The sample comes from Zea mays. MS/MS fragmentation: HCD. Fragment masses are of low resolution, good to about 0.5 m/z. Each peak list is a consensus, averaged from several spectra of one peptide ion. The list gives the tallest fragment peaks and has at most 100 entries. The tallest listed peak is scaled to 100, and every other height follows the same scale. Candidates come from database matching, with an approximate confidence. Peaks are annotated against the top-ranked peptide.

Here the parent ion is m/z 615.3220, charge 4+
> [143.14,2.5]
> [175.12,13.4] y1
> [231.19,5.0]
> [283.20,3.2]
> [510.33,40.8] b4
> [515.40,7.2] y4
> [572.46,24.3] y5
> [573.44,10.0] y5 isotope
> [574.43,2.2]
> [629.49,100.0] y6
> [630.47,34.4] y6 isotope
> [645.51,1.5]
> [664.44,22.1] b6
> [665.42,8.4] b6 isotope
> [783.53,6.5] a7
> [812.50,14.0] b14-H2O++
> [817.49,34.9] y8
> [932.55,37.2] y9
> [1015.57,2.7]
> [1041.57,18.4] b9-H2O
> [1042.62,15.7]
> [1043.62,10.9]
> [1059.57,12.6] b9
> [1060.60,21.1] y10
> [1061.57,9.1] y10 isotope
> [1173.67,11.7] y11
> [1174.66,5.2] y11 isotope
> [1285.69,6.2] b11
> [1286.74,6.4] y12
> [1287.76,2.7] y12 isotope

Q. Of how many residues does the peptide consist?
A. Length: 22 residues.

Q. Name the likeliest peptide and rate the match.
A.
  RHTDPGFFTILLQDGMGGLQVR, probability 0.99

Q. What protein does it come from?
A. DIBOA-glucoside dioxygenase BX6 (BX6, Q84TC2), residues 242 to 263.